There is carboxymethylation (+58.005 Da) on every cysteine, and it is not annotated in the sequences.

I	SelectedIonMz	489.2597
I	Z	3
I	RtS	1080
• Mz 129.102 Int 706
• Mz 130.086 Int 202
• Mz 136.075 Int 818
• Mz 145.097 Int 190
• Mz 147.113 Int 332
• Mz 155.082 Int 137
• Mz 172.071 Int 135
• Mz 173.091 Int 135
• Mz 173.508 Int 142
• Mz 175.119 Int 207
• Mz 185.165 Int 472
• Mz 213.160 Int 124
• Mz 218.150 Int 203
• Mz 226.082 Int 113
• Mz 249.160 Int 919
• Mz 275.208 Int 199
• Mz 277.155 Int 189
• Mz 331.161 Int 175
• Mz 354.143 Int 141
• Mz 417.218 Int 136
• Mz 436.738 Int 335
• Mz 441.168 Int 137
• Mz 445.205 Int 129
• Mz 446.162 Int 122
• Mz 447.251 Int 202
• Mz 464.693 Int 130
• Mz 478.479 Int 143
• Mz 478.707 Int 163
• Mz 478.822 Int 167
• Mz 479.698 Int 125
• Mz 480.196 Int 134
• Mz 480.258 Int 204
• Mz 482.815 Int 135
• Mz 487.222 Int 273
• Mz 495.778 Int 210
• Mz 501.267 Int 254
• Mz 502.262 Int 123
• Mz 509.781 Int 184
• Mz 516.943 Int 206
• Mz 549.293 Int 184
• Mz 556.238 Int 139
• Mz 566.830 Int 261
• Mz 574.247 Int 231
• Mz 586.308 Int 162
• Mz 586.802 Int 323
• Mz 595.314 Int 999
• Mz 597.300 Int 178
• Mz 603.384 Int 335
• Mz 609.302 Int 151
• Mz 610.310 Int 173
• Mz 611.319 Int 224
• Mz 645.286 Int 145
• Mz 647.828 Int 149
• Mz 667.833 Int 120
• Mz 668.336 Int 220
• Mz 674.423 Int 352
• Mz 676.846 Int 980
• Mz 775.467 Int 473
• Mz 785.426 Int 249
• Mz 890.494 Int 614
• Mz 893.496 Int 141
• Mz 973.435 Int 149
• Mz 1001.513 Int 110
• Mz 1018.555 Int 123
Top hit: IYGNQDTASQLKK
Match confidence: high, 99%
Mods: none
Calculated monoisotopic mass: 1464.7573 Da
Explained intensity: 56%
Backbone bonds with an ion: 9 of 12
Order taken from the database: G3-N4, S9-L11
Peak labels: y11++ at 595.314, y12++ at 676.846, a2 at 249.160, imm. Y at 136.075, y1-H2O at 129.102, y8 at 890.494, y7 at 775.467, y6 at 674.423, y5 at 603.384, y1 at 147.113, y11-NH3++ at 586.802, y9-NH3++ at 501.267, y12-NH3++ at 668.336, y1-NH3 at 130.086, y2 at 275.208, internal TA-CO at 145.097, b2 at 277.155, y9++ at 509.781, y11-H2O++ at 586.308, internal TA-H2O at 155.082, internal GN at 172.071, internal TA at 173.091, y9 at 1018.555, y12-H2O++ at 667.833

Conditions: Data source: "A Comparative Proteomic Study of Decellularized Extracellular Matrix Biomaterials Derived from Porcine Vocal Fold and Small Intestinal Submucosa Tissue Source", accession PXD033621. The biological material was derived from Sus scrofa. Recorded for this sample: material: vocal fold; treatment: native (not decellularized). Digested with trypsin. Recorded on Orbitrap Fusion.